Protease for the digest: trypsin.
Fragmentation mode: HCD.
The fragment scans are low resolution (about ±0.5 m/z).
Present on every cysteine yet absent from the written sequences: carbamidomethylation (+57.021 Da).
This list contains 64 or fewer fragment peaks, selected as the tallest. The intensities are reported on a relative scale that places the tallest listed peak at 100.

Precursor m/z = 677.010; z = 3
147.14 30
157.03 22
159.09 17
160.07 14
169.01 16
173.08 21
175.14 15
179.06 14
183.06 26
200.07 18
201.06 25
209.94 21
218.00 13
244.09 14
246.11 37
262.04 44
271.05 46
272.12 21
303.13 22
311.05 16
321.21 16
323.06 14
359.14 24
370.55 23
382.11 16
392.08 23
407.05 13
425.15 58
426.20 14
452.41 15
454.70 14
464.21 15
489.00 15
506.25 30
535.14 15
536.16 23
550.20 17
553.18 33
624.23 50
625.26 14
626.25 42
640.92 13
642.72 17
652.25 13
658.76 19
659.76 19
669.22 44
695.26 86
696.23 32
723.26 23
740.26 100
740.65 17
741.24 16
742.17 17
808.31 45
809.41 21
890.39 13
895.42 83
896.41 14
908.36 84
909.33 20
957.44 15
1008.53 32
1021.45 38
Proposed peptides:
1. NPFM[Oxidation]YAPAILSLAAQYDK 0.99
Mods: oxidation on M4
Chemical formula: C94H141N21O27S
Calculated monoisotopic mass: 2028.0026 Da
Cleavages seen: 14 of 17
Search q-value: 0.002
Observed mass: 2028.008 Da
Residues whose order the peaks leave open: N1-F3, P7-A8
Matched peaks: 147.14 y1, 262.04 y2, 425.15 y3, 553.18 y4, 624.23 y5, 695.26 y6, 808.31 y7, 895.42 y8, 1008.53 y9, 359.14 b3, 506.25 b4, 669.22 b5, 740.26 b6, 908.36 b8, 1021.45 b9, 244.09 y2-H2O, 536.16 y4-NH3, 652.25 b5-NH3, 723.26 b6-NH3, 890.39 b8-H2O, 658.76 b12-H2O(2+), 426.20 y3 M+1, 625.26 y5 M+1, 696.23 y6 M+1, 809.41 y7 M+1, 896.41 y8 M+1